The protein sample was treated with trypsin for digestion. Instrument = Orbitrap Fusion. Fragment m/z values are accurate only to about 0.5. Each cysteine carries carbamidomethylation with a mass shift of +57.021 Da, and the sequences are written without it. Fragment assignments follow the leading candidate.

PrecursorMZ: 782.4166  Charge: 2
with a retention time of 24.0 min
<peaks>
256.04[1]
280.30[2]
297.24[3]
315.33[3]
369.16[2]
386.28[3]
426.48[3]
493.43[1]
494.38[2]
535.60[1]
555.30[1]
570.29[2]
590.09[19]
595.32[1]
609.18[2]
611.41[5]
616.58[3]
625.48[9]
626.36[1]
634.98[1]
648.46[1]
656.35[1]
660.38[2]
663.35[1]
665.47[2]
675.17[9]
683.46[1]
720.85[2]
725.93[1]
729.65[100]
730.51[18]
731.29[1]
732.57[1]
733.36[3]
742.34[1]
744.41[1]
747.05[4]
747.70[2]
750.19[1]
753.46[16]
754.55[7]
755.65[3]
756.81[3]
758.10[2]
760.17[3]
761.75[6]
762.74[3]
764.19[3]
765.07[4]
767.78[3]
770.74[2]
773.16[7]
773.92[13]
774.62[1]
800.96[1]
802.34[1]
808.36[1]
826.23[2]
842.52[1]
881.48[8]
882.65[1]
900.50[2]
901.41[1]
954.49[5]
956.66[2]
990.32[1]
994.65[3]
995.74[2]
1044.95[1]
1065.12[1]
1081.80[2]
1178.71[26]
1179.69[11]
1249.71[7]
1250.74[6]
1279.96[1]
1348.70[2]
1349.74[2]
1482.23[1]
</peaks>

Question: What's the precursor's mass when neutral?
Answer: 1562.819 Da. Working: subtract the proton mass 1.00728 from the m/z, then multiply by 2.

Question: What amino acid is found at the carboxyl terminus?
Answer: Arginine (R)

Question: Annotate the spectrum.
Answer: 753.46 y6 | 881.48 y7 | 994.65 y8 | 1178.71 y10 | 590.09 y10^2 | 1249.71 y11 | 625.48 y11^2 | 1348.70 y12 | 675.17 y12^2 | 315.33 b3 | 386.28 b4 | 616.58 y11-H2O^2 | 297.24 b3-H2O | 754.55 y6+i | 882.65 y7+i | 995.74 y8+i | 1179.69 y10+i | 1250.74 y11+i | 1349.74 y12+i

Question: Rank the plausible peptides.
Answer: NTVAPSIKPYGNFR
Match confidence: confident

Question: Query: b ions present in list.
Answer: b3 and b4.

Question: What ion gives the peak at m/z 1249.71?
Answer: The identity of the m/z 1249.71 peak is y11: the last 11 residues (APSIKPYGNFR), charge 1+.